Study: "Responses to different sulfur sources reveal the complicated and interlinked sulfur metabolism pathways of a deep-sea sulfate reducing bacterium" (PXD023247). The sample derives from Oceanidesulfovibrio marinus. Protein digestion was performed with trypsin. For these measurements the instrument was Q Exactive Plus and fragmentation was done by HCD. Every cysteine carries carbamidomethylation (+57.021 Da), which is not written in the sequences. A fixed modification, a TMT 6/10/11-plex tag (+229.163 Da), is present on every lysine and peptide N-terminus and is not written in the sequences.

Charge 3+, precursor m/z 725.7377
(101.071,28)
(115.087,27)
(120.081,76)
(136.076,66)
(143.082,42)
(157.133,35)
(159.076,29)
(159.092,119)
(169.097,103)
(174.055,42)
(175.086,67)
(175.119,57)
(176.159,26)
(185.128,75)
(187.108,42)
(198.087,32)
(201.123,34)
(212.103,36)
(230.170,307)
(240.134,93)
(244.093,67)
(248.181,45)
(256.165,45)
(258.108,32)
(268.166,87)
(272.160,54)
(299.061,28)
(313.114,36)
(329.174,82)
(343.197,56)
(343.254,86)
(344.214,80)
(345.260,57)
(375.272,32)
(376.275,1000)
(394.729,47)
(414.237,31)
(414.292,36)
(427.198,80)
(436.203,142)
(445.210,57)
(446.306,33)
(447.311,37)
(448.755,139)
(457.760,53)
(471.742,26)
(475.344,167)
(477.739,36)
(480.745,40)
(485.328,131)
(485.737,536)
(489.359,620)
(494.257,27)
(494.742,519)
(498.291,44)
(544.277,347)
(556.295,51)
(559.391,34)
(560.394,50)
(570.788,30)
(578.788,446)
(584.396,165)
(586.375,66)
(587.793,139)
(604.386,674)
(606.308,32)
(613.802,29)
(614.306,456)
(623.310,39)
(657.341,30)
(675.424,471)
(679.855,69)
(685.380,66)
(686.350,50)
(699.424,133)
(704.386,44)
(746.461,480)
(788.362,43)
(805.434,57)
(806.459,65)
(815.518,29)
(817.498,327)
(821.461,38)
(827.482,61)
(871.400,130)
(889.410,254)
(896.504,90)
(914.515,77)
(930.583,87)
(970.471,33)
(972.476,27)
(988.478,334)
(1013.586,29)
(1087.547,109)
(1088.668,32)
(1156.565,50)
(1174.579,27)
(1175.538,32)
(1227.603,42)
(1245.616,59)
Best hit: unassigned